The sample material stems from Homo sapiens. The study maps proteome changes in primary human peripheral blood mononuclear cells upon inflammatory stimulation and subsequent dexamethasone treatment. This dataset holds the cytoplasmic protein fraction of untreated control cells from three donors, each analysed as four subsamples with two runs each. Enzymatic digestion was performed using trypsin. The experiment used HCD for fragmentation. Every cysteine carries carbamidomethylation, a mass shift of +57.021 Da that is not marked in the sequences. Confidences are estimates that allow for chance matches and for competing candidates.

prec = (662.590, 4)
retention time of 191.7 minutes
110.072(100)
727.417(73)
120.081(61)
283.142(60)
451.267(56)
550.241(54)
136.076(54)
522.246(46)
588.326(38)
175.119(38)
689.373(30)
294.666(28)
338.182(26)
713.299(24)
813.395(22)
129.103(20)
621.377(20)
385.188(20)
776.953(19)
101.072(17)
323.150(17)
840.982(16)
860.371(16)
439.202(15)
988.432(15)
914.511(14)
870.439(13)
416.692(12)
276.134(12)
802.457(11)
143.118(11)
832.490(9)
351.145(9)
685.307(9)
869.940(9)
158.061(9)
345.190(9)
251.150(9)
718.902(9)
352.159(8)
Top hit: (+42.01)-QAMFHYFQVPDRLGILTHLYR - 90%
Mods: acetylation on the N-terminus | Matched intensity: 62% | Cleavages seen: 11 of 20 | Observed mass: 2646.331 Da | Stretches of unproven order: Q1-Y6, P10-D11, R12-I15
Explained peaks: 110.072 (imm H) | 727.417 (y(12)²⁺) | 120.081 (imm F) | 451.267 (y(3)) | 136.076 (imm Y) | 588.326 (y(4)) | 175.119 (y(1)) | 689.373 (y(5)) | 294.666 (y(4)²⁺) | 338.182 (y(2)) | 621.377 (y(10)²⁺) | 776.953 (y(13)²⁺) | 101.072 (imm Q) | 840.982 (y(14)²⁺) | 914.511 (y(15)²⁺) | 276.134 (int FQ) | 802.457 (y(6)) | 345.190 (y(5)²⁺) | 251.150 (int HL) | 718.902 (y(12)-NH3²⁺)